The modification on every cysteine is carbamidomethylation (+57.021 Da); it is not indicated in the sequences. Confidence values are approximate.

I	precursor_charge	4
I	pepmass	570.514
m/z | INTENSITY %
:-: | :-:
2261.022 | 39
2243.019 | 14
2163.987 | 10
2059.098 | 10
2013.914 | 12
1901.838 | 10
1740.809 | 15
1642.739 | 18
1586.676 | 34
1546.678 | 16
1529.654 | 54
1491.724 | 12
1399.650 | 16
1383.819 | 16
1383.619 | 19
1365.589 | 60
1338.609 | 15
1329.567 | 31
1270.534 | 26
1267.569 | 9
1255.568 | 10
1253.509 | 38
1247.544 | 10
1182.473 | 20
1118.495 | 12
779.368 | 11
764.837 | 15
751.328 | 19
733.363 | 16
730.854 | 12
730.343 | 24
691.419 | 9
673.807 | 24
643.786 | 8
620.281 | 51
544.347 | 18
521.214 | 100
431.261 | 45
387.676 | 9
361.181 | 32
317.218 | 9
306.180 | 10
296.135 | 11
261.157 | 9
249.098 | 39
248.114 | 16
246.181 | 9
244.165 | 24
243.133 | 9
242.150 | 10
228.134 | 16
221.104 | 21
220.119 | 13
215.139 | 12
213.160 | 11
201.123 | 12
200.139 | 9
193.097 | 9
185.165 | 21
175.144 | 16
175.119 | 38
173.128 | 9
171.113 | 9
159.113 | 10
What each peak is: [(175.119, "y1 +R"), (361.181, "y3 +GE"), (521.214, "y4 +C"), (620.281, "y5 +V"), (733.363, "y6 +L"), (1247.544, "y10"), (673.807, "y11++ +V"), (730.343, "y12++ +L"), (1740.809, "y15 +GSH"), (2013.914, "y17 +LC"), (1270.534, "b11"), (1383.619, "b12 +L"), (1546.678, "b13 +Y"), (1329.567, "y11-NH3"), (248.114, "b2-H2O"), (249.098, "b2-NH3"), (1182.473, "b10-NH3"), (1253.509, "b11-NH3"), (1365.589, "b12-H2O"), (1529.654, "b13-NH3"), (764.837, "b13-H2O++"), (1642.739, "b14-NH3"), (1901.838, "b16-NH3"), (185.165, "internal-LV-CO"), (213.160, "internal-LV")]
Ranking:
  QHLCGSHLVEALYLVCGER + a calcium ion in place of two protons (+37.947 Da) (site open) - good
Protein: Insulin-2 (Ins2, P01326); Taxon: Mus musculus; Observed mass: 2278.027 Da

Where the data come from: Organism of origin: Mus musculus. Sample details: strain: NOD; material: pancreatic islets. The digestion used trypsin. MS used: timsTOF. Fragment peaks have been charge-reduced to 1+ wherever their charge could be determined.